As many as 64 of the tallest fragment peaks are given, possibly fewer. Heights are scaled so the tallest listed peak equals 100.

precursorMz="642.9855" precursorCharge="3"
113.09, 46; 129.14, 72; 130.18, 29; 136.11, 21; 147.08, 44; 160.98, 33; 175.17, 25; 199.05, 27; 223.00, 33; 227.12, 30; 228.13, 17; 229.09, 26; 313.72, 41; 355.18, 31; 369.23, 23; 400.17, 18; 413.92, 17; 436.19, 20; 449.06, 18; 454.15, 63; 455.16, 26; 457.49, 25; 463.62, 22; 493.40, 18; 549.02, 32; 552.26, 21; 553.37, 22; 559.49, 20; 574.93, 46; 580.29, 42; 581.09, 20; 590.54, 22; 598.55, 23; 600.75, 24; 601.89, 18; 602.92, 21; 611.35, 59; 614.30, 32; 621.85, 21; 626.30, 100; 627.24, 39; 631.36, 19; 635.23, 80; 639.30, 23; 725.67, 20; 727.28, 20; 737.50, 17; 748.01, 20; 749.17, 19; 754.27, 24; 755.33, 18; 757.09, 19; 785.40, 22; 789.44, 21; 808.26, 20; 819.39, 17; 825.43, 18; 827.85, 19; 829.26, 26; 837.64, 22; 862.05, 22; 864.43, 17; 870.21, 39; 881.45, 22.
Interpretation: GM[Oxidation]PEKVPMDTAQPEKPR
How sure: 0.80
Next best: GMPEKVPM[Oxidation]DTAQPEKPR [0.15]
Positional isomers that this scan does not fully resolve.
Species: Drosophila melanogaster | Observed mass: 1925.935 Da
Peak identities, assuming the first: 175.17: y1; 400.17: y3; 626.30: y5; 313.72: y5++; 754.27: y6; 825.43: y7; 463.62: y8++; 635.23: y11++; 862.05: y15++; 627.24: y5 isotope

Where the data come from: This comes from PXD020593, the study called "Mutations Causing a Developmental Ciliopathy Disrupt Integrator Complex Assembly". The study covers Drosophila melanogaster and Homo sapiens. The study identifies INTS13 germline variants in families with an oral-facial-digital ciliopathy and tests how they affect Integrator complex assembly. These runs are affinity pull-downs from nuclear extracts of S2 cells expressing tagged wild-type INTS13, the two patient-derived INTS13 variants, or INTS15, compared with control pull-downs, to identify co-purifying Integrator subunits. Conditions of this sample: strain: S2. For digestion, trypsin was used. Measured on Orbitrap Fusion. Expect fragment mass errors of up to 0.5 m/z.